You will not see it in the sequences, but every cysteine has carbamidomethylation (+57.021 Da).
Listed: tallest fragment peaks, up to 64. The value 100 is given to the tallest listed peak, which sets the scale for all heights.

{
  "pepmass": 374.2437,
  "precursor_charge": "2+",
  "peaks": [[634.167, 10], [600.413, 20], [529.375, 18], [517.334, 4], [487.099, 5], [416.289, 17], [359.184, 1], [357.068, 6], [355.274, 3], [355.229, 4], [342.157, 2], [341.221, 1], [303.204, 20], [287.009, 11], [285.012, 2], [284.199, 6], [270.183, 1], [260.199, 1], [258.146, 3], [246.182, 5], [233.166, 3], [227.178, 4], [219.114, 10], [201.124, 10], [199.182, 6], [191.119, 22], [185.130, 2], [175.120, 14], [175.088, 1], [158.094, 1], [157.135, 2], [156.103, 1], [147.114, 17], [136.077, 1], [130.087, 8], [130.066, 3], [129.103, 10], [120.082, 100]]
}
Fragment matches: 147.11 is y1 +K | 246.18 is y2 +V | 303.20 is y3 +G | 416.29 is y4 +I | 529.38 is y5 +I | 600.41 is y6 +A | 219.11 is b2 +FA | 129.10 is y1-H2O | 130.09 is y1-NH3 | 191.12 is a2 | 157.14 is int(AI-CO) | 185.13 is int(AI) | 199.18 is int(II-CO) | 227.18 is int(II) | 270.18 is int(IGV) | 284.20 is int(IIG) | 120.08 is F immonium
Matches: {"FAIIGVK": "high"}
Modified residues: none
Chemical formula: C37H62N8O8
Calculated monoisotopic mass: 746.4691 Da
Mass error: +5.1 ppm
Bond coverage: 6 of 6
Measured neutral mass: 746.473 Da
Order not shown by the fragments: none

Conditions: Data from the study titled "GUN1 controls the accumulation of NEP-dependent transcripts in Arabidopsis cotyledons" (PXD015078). Species of origin: Arabidopsis thaliana. The sample: strain: Col-0; genotype: wild type; material: seedlings (cotyledons); treatment: lincomycin; time: 6 days after sowing; extract: soluble protein fraction. Protease for the digest: trypsin. Spectra from Q Exactive.